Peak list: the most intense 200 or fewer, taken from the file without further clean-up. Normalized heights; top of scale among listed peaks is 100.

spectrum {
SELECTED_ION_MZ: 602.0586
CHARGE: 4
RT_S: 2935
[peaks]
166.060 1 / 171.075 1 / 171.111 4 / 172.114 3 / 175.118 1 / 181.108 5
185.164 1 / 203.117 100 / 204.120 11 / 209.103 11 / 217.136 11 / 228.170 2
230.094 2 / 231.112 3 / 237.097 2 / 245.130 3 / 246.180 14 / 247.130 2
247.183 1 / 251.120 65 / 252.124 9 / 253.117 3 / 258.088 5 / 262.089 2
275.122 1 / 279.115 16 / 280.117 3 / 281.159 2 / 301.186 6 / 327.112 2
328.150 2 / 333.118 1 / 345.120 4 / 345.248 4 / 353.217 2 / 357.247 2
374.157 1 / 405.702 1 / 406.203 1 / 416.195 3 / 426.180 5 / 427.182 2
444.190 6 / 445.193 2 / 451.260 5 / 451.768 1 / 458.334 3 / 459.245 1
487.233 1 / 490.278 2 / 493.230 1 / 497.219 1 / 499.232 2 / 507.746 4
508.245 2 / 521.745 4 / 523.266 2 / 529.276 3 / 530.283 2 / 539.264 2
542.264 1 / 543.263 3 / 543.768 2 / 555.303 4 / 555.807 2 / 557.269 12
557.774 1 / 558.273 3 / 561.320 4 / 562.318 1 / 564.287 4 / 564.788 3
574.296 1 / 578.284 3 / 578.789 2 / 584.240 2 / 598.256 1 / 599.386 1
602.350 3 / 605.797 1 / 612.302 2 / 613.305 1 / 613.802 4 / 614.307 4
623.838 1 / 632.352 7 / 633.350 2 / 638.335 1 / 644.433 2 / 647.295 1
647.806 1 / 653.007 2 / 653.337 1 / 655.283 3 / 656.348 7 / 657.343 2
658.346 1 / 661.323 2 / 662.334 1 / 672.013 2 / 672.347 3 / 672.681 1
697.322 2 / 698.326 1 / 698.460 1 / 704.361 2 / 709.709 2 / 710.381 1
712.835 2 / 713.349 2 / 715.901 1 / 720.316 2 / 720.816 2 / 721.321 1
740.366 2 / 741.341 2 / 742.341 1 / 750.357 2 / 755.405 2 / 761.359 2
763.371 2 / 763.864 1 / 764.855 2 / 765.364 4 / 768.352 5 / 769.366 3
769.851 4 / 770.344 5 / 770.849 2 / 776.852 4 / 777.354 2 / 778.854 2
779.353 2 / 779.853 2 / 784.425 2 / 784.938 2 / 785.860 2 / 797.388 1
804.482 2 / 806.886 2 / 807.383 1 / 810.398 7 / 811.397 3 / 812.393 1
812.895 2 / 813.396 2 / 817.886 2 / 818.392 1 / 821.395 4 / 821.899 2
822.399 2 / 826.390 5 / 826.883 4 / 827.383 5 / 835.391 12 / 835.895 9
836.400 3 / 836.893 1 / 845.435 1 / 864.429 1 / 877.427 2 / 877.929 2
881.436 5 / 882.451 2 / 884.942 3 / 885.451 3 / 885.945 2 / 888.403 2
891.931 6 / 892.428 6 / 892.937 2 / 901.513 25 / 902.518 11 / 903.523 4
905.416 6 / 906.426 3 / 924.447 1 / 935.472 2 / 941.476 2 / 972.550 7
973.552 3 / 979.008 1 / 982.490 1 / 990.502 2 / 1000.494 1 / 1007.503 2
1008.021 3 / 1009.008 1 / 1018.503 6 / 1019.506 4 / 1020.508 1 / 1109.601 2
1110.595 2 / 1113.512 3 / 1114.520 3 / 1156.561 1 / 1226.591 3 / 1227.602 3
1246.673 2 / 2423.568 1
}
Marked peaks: a2 (251.120), y8 (901.513), b2 (279.115), y2 (246.180), int. PC(cam)SVL (557.269), y8 iso1 (902.518), a2 iso1 (252.124), y9 (972.550), int. PC(cam)SV (444.190), y8^2 (451.260), y10^2 (555.303), int. PC(cam)S (345.120), y8 iso2 (903.523), y3 (345.248), y4 (458.334), b2 iso1 (280.117), y19^3 iso1 (672.347), y9 iso1 (973.552), int. PC(cam)SVL iso1 (558.273), int. PC(cam)S-H2O (327.112), y10 (1109.601), y19^3 (672.013), y6 (644.433), y14^2 (784.425), y19^2 (1007.503), y2-H2O (228.170), int. PC(cam)SV iso1 (445.193), y18^3 (653.007), y17^2 (935.472), y20^3 (709.709), y11 (1246.673), y10^2 iso1 (555.807), y10 iso1 (1110.595), y18^3 iso1 (653.337), y11^2 (623.838), y13^2 (715.901), y2 iso1 (247.183), int. HAIH (459.245), y18^2 (979.008), y19^3 iso2 (672.681)
Proposed peptide: FMLGSTSNHAIHHAPC(cam)SVLVVK [0.99]
Modifications: carbamidomethylation on C16; Calculated mass: 2404.2144 Da; Precursor error: -3.8 ppm; Backbone bonds with an ion: 14 of 21; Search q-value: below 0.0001; Source protein: Putative Universal stress protein UspA (NITMOv2_3819, A0A0K2GH77); Protein positions: 125-146; Measured neutral mass: 2404.205 Da; Order taken from the database: F1-M2, T6-N8, A10-I11, P15-C16, S17-V18, V21-K22

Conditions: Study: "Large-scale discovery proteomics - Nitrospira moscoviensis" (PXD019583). Taxonomy: Nitrospira moscoviensis. Sample details: run type: fraction series; strain: M-1; genome: NZ_CP011801.1; material: cells; medium: NOB mineral salts medium with nitrite; setting: membrane bioreactor, steady state; extract: soluble protein fraction, high pH reversed-phase fractionated; fraction: high pH fraction 8. The digest was prepared with trypsin. Spectra were acquired on Q Exactive.